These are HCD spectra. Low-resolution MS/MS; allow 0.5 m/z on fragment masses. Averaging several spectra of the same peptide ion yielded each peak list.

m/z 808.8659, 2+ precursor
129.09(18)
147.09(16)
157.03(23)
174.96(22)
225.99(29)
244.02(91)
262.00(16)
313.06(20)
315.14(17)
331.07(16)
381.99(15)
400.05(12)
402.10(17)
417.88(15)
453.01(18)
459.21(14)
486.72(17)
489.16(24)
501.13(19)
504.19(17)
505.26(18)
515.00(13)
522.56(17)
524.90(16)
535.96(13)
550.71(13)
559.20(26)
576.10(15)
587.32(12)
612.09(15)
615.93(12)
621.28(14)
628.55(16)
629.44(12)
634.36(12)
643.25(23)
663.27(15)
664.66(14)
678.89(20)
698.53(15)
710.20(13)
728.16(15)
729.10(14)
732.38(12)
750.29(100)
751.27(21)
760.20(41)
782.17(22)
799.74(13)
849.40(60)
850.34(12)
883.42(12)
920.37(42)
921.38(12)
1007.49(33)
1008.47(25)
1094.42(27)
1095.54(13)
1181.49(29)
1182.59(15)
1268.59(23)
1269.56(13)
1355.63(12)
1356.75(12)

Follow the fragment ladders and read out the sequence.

Converting the precursor at m/z 808.8659 (2+) to neutral mass gives 1615.717 Da.

From a start of water plus a proton (19.018), the y ions read from the C-terminal end:
y ion 315.14: +296.12 = a gap, left open
y ion 402.10: +86.96 = S
y ion 489.16: +87.06 = S
y ion 576.10: +86.94 = S
y ion 663.27: +87.17 = S
y ion 750.29: +87.02 = S
y ion 849.40: +99.11 = V
y ion 920.37: +70.97 = A
y ion 1007.49: +87.12 = S
y ion 1094.42: +86.93 = S
y ion 1181.49: +87.07 = S
y ion 1268.59: +87.10 = S
y ion 1355.63: +87.04 = S
From the last y ion up to MH+: 261.09 = a mass that would fit F + N, or M(+15.99) + N

b ions read from the N-terminal end; the starting point is a proton (1.007):
b2 174.96: +173.95 = a mass that would fit A + C, or S + S
b3 262.00: +87.04 = S

The steps fix <gap 173.95>SSSSSSAVSSSSS<gap 296.12>, where a mass stands for residues that they leave open.

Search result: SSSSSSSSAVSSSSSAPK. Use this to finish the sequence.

173.95 = SS (calculated 174.064)
296.12 = APK (calculated 296.185)
Calculated mass 1615.717 Da; observed 1615.717 Da.

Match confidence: firm, 99%
Peak identities:
m/z 129.09: y1-H2O
m/z 147.09: y1 or a2
m/z 157.03: b2-H2O
m/z 174.96: b2
m/z 225.99: y2-H2O
m/z 244.02: y2 or b3-H2O
m/z 262.00: b3
m/z 315.14: y3
m/z 331.07: b4-H2O
m/z 402.10: y4
m/z 489.16: y5
m/z 504.19: y11++
m/z 559.20: y6-NH3
m/z 576.10: y6
m/z 663.27: y7
m/z 750.29: y8
m/z 751.27: y8 iso1
m/z 799.74: precursor-H2O++
m/z 849.40: y9
m/z 850.34: y9 iso1
m/z 920.37: y10
m/z 921.38: y10 iso1
m/z 1007.49: y11
m/z 1008.47: y11 iso1
m/z 1094.42: y12
m/z 1095.54: y12 iso1
m/z 1181.49: y13
m/z 1182.59: y13 iso1
m/z 1268.59: y14
m/z 1269.56: y14 iso1
m/z 1355.63: y15
m/z 1356.75: y15 iso1